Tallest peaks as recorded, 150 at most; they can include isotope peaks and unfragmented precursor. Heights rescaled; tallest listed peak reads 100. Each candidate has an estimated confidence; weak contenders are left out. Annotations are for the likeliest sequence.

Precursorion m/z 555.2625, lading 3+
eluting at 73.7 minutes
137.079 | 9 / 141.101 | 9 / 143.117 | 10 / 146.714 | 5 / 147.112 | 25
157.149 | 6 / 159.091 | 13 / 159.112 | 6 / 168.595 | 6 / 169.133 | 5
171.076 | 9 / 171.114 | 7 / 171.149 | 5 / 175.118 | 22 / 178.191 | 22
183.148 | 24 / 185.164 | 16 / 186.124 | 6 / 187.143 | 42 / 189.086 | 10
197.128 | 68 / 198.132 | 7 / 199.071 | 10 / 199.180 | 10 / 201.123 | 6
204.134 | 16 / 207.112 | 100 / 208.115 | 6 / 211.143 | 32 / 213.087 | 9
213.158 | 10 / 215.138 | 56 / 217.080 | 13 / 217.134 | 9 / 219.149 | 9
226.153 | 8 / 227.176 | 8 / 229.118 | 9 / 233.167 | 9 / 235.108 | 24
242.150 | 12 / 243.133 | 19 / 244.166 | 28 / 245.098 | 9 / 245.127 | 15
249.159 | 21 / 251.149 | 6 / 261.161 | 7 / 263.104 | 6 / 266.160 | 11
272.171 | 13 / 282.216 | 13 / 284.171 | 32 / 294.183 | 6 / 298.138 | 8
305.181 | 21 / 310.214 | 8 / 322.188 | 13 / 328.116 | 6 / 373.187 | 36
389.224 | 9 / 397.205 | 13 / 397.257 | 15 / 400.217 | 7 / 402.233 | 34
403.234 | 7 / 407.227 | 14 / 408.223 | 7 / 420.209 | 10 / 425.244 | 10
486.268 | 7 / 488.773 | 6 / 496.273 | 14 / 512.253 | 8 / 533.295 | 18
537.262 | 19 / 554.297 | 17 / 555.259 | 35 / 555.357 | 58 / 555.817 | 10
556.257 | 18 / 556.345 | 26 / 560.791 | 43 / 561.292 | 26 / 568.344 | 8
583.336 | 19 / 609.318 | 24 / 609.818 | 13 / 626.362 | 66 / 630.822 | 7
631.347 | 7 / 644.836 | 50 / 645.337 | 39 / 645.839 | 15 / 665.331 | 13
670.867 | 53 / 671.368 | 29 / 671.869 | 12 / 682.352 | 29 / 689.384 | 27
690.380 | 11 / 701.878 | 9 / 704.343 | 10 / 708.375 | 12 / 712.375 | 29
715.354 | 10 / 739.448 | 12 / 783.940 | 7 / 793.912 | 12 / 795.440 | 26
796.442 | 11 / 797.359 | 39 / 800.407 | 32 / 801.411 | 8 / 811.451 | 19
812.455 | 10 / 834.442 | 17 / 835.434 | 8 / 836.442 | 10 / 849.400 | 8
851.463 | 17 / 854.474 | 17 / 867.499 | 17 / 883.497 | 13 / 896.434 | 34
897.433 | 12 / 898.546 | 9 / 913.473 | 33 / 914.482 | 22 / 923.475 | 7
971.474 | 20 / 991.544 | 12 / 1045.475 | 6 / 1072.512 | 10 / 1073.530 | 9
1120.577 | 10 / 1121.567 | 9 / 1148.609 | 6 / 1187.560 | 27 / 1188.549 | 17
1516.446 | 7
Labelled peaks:
147.112: y1
159.091: Imm-W
207.112: a2
208.115: a2+i
235.108: b2
266.160: y2-H2O
284.171: y2
397.257: y3
583.336: y4
712.375: y5
715.354: y11(2+)
811.451: y6
812.455: y6+i
971.474: y7
1072.512: y8
1187.560: y9
Ranking:
1) AYLEDTC(cam)VEWLHK: 99%
Mods: carbamidomethylation on C7
Molecular formula: C75H110N18O23S
Monoisotopic mass: 1662.7712 Da
Precursor mass error: -3.3 ppm
Intensity explained: 15%
Protein: HLA class I histocompatibility antigen, alpha chain E (HLA-E, P13747)
Protein positions: 179-191
Residues the ladder does not order: A1-Y2, L3-E4

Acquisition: Sample origin: Homo sapiens. enzyme=trypsin. Instrument: Orbitrap Fusion Lumos.